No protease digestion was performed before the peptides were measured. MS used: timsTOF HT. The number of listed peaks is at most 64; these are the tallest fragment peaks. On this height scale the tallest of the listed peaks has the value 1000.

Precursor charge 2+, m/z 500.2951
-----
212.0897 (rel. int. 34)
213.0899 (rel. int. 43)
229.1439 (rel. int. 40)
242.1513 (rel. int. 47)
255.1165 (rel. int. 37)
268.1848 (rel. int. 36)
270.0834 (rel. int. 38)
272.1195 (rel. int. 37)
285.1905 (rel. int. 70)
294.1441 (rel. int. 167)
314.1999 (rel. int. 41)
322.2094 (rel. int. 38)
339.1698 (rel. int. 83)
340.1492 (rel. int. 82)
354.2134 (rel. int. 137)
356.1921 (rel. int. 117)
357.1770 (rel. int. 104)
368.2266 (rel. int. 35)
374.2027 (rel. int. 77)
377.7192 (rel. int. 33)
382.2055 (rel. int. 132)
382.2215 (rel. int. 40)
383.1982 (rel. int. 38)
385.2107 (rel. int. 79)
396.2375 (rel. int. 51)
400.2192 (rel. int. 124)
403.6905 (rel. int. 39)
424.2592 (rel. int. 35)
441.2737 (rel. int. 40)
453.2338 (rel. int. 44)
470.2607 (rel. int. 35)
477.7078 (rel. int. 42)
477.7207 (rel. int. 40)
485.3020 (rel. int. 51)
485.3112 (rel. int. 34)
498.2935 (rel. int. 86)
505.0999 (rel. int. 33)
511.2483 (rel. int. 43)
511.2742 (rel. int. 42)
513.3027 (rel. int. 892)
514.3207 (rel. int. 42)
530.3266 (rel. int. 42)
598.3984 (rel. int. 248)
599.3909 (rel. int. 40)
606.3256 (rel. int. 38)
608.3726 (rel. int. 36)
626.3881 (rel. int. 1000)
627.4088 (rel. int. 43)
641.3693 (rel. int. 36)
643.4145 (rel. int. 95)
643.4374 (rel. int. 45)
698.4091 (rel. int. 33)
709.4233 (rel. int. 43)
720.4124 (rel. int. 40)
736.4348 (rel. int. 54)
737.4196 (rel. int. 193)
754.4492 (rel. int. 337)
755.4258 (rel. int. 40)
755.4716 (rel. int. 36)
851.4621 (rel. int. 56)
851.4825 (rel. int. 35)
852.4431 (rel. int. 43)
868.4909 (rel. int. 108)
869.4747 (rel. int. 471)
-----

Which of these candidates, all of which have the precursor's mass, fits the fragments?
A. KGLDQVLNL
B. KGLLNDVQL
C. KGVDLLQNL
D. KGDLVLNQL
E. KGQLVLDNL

C

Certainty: 0.99
Annotation:
y3+ 374.2027
b3+ 285.1905
b4+ 400.2192
b5+ 513.3027
b6+ 626.3881
b7+ 754.4492
b8+ 868.4909
y3-H2O+ 356.1921
y3-NH3+ 357.1770
y4-NH3+ 470.2607
b4-H2O+ 382.2055
b4-NH3+ 383.1982
b6-H2O+ 608.3726
b7-H2O+ 736.4348
b7-NH3+ 737.4196
b8-NH3+ 851.4621
a5+ 485.3112
int LQ 242.1513
int GVDL 385.2107
int VDLL 441.2737